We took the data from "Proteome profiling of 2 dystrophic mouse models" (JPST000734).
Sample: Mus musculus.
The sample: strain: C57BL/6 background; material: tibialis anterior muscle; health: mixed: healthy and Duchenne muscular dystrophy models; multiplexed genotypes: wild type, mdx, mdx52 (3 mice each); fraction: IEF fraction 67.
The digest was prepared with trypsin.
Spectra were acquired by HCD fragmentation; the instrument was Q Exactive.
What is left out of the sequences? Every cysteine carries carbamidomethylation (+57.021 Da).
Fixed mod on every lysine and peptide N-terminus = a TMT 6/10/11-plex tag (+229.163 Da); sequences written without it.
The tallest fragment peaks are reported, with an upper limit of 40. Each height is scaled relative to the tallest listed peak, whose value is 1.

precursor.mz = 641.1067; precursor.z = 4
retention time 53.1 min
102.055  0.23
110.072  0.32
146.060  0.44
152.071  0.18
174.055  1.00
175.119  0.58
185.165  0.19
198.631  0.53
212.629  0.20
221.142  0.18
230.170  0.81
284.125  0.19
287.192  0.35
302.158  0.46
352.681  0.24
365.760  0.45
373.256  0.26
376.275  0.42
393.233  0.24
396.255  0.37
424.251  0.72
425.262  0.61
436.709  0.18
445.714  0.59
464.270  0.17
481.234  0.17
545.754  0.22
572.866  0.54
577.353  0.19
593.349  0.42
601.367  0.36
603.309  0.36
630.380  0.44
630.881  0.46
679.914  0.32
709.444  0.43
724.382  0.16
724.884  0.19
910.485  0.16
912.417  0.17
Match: unassigned
Observed mass: 2560.398 Da